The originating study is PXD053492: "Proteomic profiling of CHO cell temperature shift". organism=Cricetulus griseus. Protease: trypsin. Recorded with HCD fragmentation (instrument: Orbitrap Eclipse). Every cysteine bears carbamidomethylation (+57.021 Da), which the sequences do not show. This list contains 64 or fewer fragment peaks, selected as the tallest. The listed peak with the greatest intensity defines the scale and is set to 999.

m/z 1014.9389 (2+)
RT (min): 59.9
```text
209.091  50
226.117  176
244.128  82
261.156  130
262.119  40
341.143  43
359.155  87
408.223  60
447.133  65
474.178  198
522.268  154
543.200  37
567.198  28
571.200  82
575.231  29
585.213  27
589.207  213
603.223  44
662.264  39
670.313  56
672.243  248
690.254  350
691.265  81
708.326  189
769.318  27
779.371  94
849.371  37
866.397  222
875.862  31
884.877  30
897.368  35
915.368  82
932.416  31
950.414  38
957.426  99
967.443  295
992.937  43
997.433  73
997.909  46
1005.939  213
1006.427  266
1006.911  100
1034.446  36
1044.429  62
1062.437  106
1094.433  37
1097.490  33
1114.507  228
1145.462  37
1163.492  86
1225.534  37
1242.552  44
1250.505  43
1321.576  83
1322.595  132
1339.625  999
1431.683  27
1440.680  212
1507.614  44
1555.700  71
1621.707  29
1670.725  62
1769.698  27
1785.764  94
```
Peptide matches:
1) DKDDDTPQFTSAGENFNK (confidence 0.99)
Molecular formula: C85H125N23O35
Theoretical neutral mass: 2027.8708 Da
Precursor mass error: -3.7 ppm
Explained intensity: 88%
Bonds covered: 15 of 17
Neutral mass: 2027.863 Da
Residues the ladder does not order: G13-E14, N17-K18
Ion assignments: 261.156: y2 | 408.223: y3 | 522.268: y4 | 708.326: y6 | 779.371: y7 | 866.397: y8 | 967.443: y9 | 1114.507: y10 | 1242.552: y11 | 1339.625: y12 | 670.313: y12^2+ | 1440.680: y13 | 1555.700: y14 | 1670.725: y15 | 1785.764: y16 | 957.426: y17^2+ | 244.128: b2 | 359.155: b3 | 474.178: b4 | 589.207: b5 | 690.254: b6 | 915.368: b8 | 1062.437: b9 | 1163.492: b10 | 1250.505: b11 | 1507.614: b14 | 884.877: b16^2+ | 849.371: y8-NH3 | 950.414: y9-NH3 | 1097.490: y10-NH3 | 1225.534: y11-NH3 | 1322.595: y12-NH3 | 226.117: b2-H2O | 341.143: b3-H2O | 571.200: b5-H2O | 672.243: b6-H2O | 897.368: b8-H2O | 1044.429: b9-H2O | 1145.462: b10-H2O | 875.862: b16-H2O^2+ | 662.264: a6 | 1034.446: a9 | 1005.939: precursor-H2O^2+ | 1006.427: precursor-NH3^2+ | 262.119: internal-NF | 447.133: internal-DDDT